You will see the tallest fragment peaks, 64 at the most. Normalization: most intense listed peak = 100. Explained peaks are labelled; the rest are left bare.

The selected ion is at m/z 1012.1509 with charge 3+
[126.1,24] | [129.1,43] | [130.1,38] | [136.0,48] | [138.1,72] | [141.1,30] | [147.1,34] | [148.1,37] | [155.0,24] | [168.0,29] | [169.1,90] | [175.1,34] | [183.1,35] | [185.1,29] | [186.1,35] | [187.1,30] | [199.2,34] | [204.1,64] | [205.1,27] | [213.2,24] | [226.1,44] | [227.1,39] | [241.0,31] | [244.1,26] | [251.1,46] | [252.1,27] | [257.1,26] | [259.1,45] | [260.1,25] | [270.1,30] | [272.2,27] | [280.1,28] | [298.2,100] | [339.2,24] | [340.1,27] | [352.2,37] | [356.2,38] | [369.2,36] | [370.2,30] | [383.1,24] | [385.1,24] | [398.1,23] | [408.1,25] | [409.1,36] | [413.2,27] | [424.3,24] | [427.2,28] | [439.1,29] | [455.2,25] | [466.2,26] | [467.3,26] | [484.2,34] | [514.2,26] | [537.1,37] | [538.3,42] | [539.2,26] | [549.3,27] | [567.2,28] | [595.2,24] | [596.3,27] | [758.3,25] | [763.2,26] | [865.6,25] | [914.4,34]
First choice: not identified

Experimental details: Sampled organism(s): Mus musculus. Instrument used: Orbitrap Fusion Lumos. Expect fragment mass errors of up to 0.5 m/z.